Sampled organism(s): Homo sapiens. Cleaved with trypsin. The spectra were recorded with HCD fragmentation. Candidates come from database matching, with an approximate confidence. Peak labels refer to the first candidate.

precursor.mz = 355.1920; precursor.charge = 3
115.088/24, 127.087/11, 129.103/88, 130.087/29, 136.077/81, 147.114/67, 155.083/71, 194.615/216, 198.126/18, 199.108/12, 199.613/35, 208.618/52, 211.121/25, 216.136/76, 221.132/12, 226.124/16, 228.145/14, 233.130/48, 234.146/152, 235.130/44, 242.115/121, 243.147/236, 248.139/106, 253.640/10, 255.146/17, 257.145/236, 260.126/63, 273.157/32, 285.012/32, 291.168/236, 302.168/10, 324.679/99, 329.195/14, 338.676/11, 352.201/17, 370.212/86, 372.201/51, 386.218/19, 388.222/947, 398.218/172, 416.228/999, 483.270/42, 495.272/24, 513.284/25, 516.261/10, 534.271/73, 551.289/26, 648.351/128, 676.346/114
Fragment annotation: 147.114 = y1, 234.146 = y2, 291.168 = y3, 388.222 = y4, 194.615 = y4²⁺, 551.289 = y5, 228.145 = b2, 329.195 = b3, 416.228 = b4, 208.618 = b4²⁺, 513.284 = b5, 257.145 = b5²⁺, 676.346 = b6, 338.676 = b6²⁺, 129.103 = y1-H2O, 130.087 = y1-NH3, 216.136 = y2-H2O, 273.157 = y3-H2O, 370.212 = y4-H2O, 211.121 = b2-NH3, 398.218 = b4-H2O, 199.613 = b4-H2O²⁺, 495.272 = b5-H2O, 248.139 = b5-H2O²⁺, 648.351 = a6, 127.087 = internal PG-CO, 155.083 = internal PG, 242.115 = internal PGS, 136.077 = immonium Y
Matches:
1) ARTSPYPGSK (prob. 99%)
Calculated mass: 1062.5458 Da; Precursor mass error: +7.8 ppm; Explained intensity: 83%; Backbone bonds with an ion: 8 of 9; Source protein: ADP-ribose pyrophosphatase, mitochondrial (NUDT9, Q9BW91)